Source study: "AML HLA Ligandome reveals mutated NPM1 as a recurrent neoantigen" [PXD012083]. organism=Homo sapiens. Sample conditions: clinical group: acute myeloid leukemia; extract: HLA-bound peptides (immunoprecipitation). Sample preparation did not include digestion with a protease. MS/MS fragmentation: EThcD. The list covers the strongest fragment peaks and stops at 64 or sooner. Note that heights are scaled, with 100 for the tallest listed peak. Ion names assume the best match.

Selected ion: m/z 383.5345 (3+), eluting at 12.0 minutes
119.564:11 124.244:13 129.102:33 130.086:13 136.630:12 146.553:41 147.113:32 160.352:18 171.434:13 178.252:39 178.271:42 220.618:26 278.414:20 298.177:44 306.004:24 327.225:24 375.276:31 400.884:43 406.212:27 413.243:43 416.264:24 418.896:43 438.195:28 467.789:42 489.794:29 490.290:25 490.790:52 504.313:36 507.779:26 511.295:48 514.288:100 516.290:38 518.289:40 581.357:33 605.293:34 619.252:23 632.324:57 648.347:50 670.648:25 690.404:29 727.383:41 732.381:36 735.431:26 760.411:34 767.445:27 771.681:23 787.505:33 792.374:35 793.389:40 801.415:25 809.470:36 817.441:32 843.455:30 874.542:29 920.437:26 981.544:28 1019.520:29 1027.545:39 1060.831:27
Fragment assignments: y(1) = 147.11, y(4) = 406.21, y(7) = 648.35, z(5) = 518.29, c(6) = 632.32, c(7) = 760.41, c(8) = 817.44, c(9) = 920.44, c(10) = 1019.52, y(1)-H2O = 129.10, y(1)-NH3 = 130.09, y(8)-NH3 = 732.38
Suggested sequence: HVYTGGKGCVK (secure, 99%)
Modified residues: none; Calculated mass: 1147.5808 Da; Backbone bonds with an ion: 6 of 10; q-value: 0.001; Residues the ladder does not order: H1-T4